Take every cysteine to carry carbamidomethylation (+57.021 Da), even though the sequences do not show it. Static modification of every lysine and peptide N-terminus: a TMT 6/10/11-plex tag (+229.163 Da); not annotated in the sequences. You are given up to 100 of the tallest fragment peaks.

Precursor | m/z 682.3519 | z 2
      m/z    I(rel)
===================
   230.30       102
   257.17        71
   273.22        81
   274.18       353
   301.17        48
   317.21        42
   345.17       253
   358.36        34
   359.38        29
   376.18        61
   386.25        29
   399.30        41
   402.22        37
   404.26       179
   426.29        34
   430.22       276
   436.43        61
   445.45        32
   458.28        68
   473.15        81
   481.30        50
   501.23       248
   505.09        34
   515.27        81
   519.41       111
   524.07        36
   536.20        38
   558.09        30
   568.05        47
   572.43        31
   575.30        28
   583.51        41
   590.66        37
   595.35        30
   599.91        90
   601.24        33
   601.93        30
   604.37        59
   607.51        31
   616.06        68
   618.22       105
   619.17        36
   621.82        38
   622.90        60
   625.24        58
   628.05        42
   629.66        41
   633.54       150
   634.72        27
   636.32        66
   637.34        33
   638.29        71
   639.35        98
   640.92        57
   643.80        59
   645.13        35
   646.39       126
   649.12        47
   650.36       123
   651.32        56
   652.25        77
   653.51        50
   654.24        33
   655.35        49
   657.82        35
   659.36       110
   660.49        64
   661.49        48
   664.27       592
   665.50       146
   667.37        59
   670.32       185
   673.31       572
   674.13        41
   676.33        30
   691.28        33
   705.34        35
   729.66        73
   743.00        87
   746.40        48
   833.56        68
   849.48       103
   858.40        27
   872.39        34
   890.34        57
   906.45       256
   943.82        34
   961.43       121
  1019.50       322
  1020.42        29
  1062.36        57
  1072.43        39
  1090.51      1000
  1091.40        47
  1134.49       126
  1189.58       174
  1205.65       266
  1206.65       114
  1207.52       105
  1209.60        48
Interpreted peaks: 257.17 (y2-NH3), 274.18 (y2), 317.21 (a1), 345.17 (b1), 386.25 (y3-NH3), 430.22 (a2), 458.28 (b2), 501.23 (y11-H2O(2+)), 515.27 (b3), 572.43 (b4), 601.24 (y6-NH3), 618.22 (y6), 619.17 (y6 isotope), 659.36 (b5), 673.31 (p-H2O(2+)), 705.34 (y7), 746.40 (b6), 833.56 (b7), 849.48 (y9), 872.39 (b8-H2O), 890.34 (b8), 906.45 (y10), 961.43 (b9), 1019.50 (y11), 1020.42 (y11 isotope), 1072.43 (b10-H2O), 1090.51 (b10), 1091.40 (b10 isotope), 1189.58 (b11)
Interpretation: DLGGSSSGAEVR - 0.99
Monoisotopic mass: 1362.6942 Da
Mass error: -3.6 ppm
Stretches of unproven order: none

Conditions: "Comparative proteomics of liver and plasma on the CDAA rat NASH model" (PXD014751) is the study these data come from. The sample was sourced from Rattus norvegicus. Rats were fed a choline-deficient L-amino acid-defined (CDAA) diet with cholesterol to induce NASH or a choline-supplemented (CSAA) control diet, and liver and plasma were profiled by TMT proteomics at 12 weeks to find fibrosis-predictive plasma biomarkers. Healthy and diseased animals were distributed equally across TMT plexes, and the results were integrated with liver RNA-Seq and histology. Recorded for this sample: strain: Han Wistar (RjHan:WI); time: 12 weeks on diet; diet: CDAA and CSAA animals mixed in one TMT plex. Enzyme used for proteolysis: trypsin. Acquisition details: instrument Orbitrap Fusion Lumos, fragmentation CID. Fragment m/z values are accurate only to about 0.5.